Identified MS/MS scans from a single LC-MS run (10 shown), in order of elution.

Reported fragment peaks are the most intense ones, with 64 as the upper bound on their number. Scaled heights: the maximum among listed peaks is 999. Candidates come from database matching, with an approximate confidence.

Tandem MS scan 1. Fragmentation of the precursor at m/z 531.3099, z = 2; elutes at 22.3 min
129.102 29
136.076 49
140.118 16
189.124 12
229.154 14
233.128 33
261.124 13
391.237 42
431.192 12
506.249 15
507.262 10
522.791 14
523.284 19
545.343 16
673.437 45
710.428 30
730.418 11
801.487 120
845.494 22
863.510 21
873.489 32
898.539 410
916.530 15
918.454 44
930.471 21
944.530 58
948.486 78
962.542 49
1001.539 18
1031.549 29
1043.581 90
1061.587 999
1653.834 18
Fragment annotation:
189.124,y2 +AV
545.343,y5 +RTV
673.437,y6 +K
801.487,y7 +Q
898.539,y8 +P
261.124,b2 +YP
873.489,b7
944.530,b8 +A
233.128,a2
845.494,a7
916.530,a8
522.791,p-NH3²⁺
710.428,internal PQKRTV
136.076,immonium Y
Plausible peptides:
#1 YPQKRTVAV (almost certain)
Molecular formula: C48H80N14O13
Theoretical neutral mass: 1060.6029 Da
Explained intensity: 36%
Cleavages seen: 6 of 8

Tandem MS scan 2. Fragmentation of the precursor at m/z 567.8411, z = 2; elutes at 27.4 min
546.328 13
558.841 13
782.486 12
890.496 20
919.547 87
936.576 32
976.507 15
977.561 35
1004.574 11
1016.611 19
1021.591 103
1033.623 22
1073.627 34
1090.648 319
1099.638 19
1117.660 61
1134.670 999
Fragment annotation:
936.576,y7
1033.623,y8 +P
890.496,b7
782.486,y6-NH3
919.547,y7-NH3
1016.611,y8-NH3
558.841,p-H2O²⁺
1134.670,p
Plausible peptides:
#1 TPHERLRIL (highly likely)
Molecular formula: C50H87N17O13
Theoretical neutral mass: 1133.6669 Da
Explained intensity: 66%
Cleavages seen: 3 of 8

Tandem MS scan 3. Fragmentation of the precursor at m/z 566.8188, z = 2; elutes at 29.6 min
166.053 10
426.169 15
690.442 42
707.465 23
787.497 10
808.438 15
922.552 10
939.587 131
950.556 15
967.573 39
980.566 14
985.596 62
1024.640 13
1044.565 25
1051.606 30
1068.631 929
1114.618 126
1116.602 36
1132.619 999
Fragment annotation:
166.053,y1 +M[+15.9949]
426.169,y3 +PY
808.438,y6 +LIR
707.465,b6
1044.565,y8-NH3
690.442,b6-NH3
787.497,b7-NH3
950.556,b8-NH3
Plausible peptides:
#1 APRLIRPYM[+15.9949] (highly likely)
Molecular formula: C51H85N15O12S
Theoretical neutral mass: 1131.6223 Da
Explained intensity: 6%
Cleavages seen: 3 of 8

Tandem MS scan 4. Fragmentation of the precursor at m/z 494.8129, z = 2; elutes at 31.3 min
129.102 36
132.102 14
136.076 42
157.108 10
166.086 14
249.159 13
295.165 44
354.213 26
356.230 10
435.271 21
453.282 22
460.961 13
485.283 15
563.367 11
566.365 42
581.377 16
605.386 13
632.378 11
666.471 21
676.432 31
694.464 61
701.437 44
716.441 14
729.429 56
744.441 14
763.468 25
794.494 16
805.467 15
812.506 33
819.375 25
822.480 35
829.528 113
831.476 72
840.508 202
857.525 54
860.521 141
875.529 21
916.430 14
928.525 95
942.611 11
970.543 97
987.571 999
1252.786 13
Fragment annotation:
132.102,y1 +L
295.165,y2 +Y
763.468,y7
860.521,y8 +P
354.213,b4
581.377,b6 +KV
694.464,b7 +L
857.525,b8 +Y
563.367,b6-H2O
829.528,a8
356.230,internal GAKV
453.282,internal PGAKV
566.365,internal PGAKVL
136.076,immonium Y
Plausible peptides:
#1 KPGAKVLYL (almost certain)
Molecular formula: C48H81N11O11
Theoretical neutral mass: 987.6117 Da
Explained intensity: 24%
Cleavages seen: 6 of 8

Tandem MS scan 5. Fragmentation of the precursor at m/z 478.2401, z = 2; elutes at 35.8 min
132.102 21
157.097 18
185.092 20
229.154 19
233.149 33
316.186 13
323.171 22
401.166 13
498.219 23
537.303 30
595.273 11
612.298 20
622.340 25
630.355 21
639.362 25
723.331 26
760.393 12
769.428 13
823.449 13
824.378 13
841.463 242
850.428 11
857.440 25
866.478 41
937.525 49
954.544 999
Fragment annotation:
132.102,y1 +L
233.149,y2 +T
185.092,b2 +SP
401.166,b4 +SE
498.219,b5 +P
595.273,b6 +P
723.331,b7 +Q
824.378,b8 +T
537.303,y5-H2O
850.428,y8-H2O
157.097,a2
Plausible peptides:
#1 SPSEPPQTL (highly likely)
Molecular formula: C41H66N10O16
Theoretical neutral mass: 954.4658 Da
Explained intensity: 12%
Cleavages seen: 6 of 8

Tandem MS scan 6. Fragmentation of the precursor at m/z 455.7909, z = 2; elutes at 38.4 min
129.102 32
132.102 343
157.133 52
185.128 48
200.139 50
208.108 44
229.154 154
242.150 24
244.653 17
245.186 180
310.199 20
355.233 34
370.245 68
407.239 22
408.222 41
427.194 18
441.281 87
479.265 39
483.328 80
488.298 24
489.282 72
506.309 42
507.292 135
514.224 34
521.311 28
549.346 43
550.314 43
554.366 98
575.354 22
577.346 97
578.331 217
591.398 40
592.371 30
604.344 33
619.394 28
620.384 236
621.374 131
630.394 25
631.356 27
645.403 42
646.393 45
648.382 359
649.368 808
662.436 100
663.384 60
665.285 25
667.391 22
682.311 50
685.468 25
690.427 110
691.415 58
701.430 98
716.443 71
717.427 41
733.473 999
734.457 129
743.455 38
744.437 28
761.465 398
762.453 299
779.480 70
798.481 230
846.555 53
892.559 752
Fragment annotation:
132.102,y1 +L
245.186,y2 +L
685.468,y7
779.480,b8
208.108,b2-H2O
407.239,b4-H2O
408.222,b4-NH3
506.309,b5-H2O
507.292,b5-NH3
577.346,b6-H2O
578.331,b6-NH3
648.382,b7-H2O
649.368,b7-NH3
761.465,b8-H2O
762.453,b8-NH3
157.133,internal AL-CO
185.128,internal AL
200.139,internal AK
242.150,internal VAA
355.233,internal VAAL
370.245,internal AKVA
Plausible peptides:
#1 QPAKVAALL (highly likely)
Molecular formula: C42H75N11O11
Theoretical neutral mass: 909.5648 Da
Explained intensity: 44%
Cleavages seen: 3 of 8

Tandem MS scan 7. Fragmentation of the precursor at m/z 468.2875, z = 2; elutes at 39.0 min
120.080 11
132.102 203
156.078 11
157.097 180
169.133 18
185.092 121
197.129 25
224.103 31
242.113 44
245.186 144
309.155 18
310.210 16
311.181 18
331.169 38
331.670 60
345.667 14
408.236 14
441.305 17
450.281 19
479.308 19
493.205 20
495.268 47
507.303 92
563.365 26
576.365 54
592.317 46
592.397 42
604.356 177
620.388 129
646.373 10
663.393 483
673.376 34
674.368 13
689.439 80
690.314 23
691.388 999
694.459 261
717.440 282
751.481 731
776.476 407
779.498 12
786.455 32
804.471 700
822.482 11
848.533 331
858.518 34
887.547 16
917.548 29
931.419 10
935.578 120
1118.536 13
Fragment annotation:
132.102,y1 +L
245.186,y2 +L
441.305,y4 +PV
694.459,y6 +PR
751.481,y7 +G
848.533,y8 +P
185.092,b2 +SP
242.113,b3 +G
495.268,b5 +PR
592.317,b6 +P
691.388,b7 +V
804.471,b8 +L
224.103,b3-H2O
673.376,b7-H2O
786.455,b8-H2O
157.097,a2
663.393,a7
776.476,a8
169.133,internal PV-CO
197.129,internal PV
310.210,internal PVL
311.181,internal GPR
408.236,internal PGPR
450.281,internal PRPV
563.365,internal PRPVL
604.356,internal PGPRPV
Plausible peptides:
#1 SPGPRPVLL (almost certain)
Molecular formula: C43H74N12O11
Theoretical neutral mass: 934.5600 Da
Explained intensity: 82%
Cleavages seen: 7 of 8

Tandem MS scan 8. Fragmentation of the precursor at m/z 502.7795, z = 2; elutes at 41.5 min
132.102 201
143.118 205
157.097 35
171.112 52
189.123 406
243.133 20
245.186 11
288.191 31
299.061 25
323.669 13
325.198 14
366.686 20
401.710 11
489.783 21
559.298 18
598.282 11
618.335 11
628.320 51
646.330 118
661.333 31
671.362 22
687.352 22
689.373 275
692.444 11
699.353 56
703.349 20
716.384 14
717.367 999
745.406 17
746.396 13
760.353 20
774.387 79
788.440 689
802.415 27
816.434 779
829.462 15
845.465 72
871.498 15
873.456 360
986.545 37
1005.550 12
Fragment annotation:
132.102,y1 +L
189.123,y2 +G
288.191,y3 +V
325.198,b3 +APR
559.298,b5 +FS
646.330,b6 +S
323.669,b6²⁺
717.367,b7 +A
816.434,b8 +V
873.456,b9 +G
171.112,y2-H2O
628.320,b6-H2O
699.353,b7-H2O
618.335,a6
689.373,a7
788.440,a8
845.465,a9
157.097,internal VG
Plausible peptides:
#1 APRFSSAVGL (almost certain)
Molecular formula: C45H73N13O13
Theoretical neutral mass: 1003.5451 Da
Explained intensity: 86%
Cleavages seen: 6 of 9

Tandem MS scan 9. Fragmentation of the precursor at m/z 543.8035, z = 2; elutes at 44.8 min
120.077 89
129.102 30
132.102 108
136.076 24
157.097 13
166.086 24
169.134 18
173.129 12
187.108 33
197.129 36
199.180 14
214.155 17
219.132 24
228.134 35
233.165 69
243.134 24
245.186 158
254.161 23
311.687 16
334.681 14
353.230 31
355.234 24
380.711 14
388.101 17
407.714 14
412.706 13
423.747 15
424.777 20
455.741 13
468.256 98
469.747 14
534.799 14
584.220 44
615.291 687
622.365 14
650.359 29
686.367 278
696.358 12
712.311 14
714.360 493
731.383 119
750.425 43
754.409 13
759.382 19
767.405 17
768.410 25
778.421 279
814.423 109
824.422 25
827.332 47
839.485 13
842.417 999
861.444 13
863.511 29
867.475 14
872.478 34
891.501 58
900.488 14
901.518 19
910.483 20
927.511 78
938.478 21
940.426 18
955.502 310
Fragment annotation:
132.102,y1 +L
245.186,y2 +L
254.161,b2 +RP
353.230,b3 +V
468.256,b4 +D
615.291,b5 +M[+15.9949]
714.360,b6 +V
842.417,b7 +Q
955.502,b8 +L
355.234,y3-H2O
650.359,b6-CH4SO
778.421,b7-CH4SO
412.706,b7-H2O²⁺
891.501,b8-CH4SO
938.478,b8-NH3
686.367,a6
814.423,a7
927.511,a8
534.799,p-H2O²⁺
169.134,internal PV-CO
197.129,internal PV
228.134,internal VQ
Plausible peptides:
#1 RPVDM[+15.9949]VQLL (almost certain)
Molecular formula: C47H83N13O14S
Theoretical neutral mass: 1085.5903 Da
Explained intensity: 78%
Cleavages seen: 7 of 8

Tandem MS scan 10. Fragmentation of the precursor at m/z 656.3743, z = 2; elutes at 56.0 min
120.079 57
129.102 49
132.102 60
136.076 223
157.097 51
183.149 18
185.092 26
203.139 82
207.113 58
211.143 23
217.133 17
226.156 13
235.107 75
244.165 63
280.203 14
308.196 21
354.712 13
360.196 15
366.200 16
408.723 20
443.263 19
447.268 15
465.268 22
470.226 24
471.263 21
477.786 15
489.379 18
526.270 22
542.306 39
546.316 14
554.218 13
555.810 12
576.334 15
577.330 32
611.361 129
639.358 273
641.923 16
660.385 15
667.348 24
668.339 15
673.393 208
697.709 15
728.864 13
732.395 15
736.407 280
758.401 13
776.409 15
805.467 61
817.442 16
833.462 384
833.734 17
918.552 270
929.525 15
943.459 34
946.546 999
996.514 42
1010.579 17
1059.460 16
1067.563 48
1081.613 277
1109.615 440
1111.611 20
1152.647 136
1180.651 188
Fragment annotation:
132.102,y1 +L
203.139,y2 +A
366.200,y3 +Y
576.334,y5 +PL
673.393,y6 +P
185.092,b2 +SP
526.270,b5 +RAN
639.358,b6 +L
736.407,b7 +P
833.462,b8 +P
946.546,b9 +L
1109.615,b10 +Y
1180.651,b11 +A
555.810,y10-NH3²⁺
360.196,b7-NH3²⁺
408.723,b8-NH3²⁺
929.525,b9-NH3
465.268,b9-NH3²⁺
157.097,a2
611.361,a6
805.467,a8
918.552,a9
1081.613,a10
1152.647,a11
183.149,internal LP-CO
207.113,internal YA-CO
211.143,internal LP
235.107,internal YA
308.196,internal LPP
471.263,internal PPLY
136.076,immonium Y
Plausible peptides:
#1 SPRANLPPLYAL (almost certain)
Molecular formula: C61H98N16O16
Theoretical neutral mass: 1310.7347 Da
Explained intensity: 85%
Cleavages seen: 8 of 11

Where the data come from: Sample from Homo sapiens. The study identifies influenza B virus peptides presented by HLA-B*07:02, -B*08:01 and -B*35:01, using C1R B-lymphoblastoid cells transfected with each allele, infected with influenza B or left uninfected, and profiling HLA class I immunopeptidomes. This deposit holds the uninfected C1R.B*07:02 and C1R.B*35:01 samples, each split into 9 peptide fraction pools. Sample details: strain: C1R.B*07:02; material: B-lymphoblastoid cells; genotype: transfected with HLA-B*07:02; treatment: uninfected; extract: HLA class I peptides immunopurified with W6/32 antibody; fraction: pool 8. The peptides were measured without protease digestion. Measurements were performed with Q Exactive as the instrument.